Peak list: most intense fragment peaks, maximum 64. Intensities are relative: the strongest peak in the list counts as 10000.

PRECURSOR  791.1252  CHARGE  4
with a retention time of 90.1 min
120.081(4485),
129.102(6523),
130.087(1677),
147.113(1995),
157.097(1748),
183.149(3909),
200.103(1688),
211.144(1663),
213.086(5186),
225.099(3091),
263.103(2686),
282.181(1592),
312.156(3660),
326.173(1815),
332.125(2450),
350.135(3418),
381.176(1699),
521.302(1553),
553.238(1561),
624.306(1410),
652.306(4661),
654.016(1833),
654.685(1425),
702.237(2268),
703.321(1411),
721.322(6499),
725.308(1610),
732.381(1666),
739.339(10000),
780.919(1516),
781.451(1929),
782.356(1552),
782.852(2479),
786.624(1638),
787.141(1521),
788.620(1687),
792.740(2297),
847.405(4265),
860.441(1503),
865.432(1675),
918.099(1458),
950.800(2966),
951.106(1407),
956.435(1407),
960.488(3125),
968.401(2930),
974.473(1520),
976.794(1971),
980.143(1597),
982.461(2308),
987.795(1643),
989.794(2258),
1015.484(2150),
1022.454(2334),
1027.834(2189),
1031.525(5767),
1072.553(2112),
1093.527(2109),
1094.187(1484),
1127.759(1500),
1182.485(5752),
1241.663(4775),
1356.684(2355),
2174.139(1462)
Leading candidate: SHGGVDVSPPGETGADNEVDPLAIDDVELEK
Chance of being right: 90%
Mods: none
Mass error: +1.0 ppm
Bonds covered: 11 of 30
Species: Trichoplusia ni
Assigned peaks: y1 = 147.113, y6 = 732.381, y7 = 847.405, y8 = 960.488, y9 = 1031.525, y11 = 1241.663, y12 = 1356.684, b2 = 225.099, b6 = 553.238, b7 = 652.306, b8 = 739.339, y1-18 = 129.102, y1-17 = 130.087, b8-18 = 721.322, prec-18^4 = 786.624, int. PLA = 282.181, int. VDP = 312.156, int. DPL = 326.173, int. PPGE = 381.176

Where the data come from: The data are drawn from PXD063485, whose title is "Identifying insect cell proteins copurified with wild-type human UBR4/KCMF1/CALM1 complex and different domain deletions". Origin (species): Trichoplusia ni. Human UBR4/KCMF1/CALM1 E4 ubiquitin ligase complexes (wild type and deletions of the KCMF1 ZZ-DZB domain, the UBR4 BS2 domain or the UBR4 UBL domain) were purified from insect cells. LC-MS identified insect proteins that copurify with the complexes, looking for proteins lost on domain deletion. Digests with three proteases were used to map the native N-termini of the copurified proteins. Each run is a combined search result covering several complex variants. Complexes overexpressed in High Five cells, purified by HisTrap and size-exclusion chromatography; in-solution urea denaturation, DTT/IAA, digestion with trypsin, LysC or AspN (semi-specific N-terminal search); Orbitrap Exploris 480. Recorded for this sample: strain: High Five cells; material: purified recombinant human UBR4/KCMF1/CALM1 complex with copurified insect proteins; extract: HisTrap affinity and size-exclusion purification. Proteins were digested with trypsin. Fragment spectra were generated by HCD and measured on Orbitrap Exploris 480.